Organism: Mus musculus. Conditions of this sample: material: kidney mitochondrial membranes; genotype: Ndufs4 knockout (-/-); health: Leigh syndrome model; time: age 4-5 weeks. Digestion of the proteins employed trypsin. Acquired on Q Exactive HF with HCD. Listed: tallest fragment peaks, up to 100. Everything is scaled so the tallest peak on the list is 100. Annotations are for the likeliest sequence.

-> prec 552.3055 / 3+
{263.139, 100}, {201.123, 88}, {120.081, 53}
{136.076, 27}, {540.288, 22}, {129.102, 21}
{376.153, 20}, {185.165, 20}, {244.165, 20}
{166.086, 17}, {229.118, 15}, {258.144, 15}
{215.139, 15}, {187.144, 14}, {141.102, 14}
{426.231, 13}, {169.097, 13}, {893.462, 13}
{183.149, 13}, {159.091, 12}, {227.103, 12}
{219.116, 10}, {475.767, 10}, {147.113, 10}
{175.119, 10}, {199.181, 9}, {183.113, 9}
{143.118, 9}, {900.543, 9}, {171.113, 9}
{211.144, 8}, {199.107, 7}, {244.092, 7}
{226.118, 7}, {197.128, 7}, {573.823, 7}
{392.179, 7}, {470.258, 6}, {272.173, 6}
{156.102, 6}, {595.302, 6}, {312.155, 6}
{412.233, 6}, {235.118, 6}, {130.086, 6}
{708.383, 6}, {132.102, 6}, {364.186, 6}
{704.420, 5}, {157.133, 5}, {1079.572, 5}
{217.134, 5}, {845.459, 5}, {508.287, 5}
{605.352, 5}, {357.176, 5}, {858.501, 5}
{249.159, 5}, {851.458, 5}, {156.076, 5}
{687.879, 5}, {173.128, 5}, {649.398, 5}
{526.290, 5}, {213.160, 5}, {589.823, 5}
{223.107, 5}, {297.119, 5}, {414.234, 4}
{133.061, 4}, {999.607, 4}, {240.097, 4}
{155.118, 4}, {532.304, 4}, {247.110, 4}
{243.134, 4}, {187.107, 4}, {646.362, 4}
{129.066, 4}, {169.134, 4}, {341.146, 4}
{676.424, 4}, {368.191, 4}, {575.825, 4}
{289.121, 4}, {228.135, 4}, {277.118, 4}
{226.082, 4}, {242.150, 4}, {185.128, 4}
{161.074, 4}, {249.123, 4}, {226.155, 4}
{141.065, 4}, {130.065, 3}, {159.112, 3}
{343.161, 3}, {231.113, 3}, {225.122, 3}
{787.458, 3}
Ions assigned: 263.139 y2, 201.123 a2, 120.081 imm F, 540.288 b9(2+), 376.153 b3, 166.086 y1, 229.118 b2, 312.155 b3-CH4SO, 364.186 y3, 1079.572 b9, 845.459 b7, 687.879 b12-H2O(2+), 589.823 b10(2+), 646.362 b11(2+)
Likeliest peptide: DIM(ox)VTIRPHVLTPF [confident, 99%]
Formula: C76H123N19O20S; Calculated monoisotopic mass: 1653.8912 Da; Error: +2.1 ppm; Bonds covered: 8 of 13; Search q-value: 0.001; Protein match: Electrogenic aspartate/glutamate antiporter SLC25A13, mitochondrial (Slc25a13, Q9QXX4); Protein positions: 185-198; Protein's organism: Mus musculus; Termini: one end was not made by the enzyme; Stretches of unproven order: D1-I2, V4-R7, P8-H9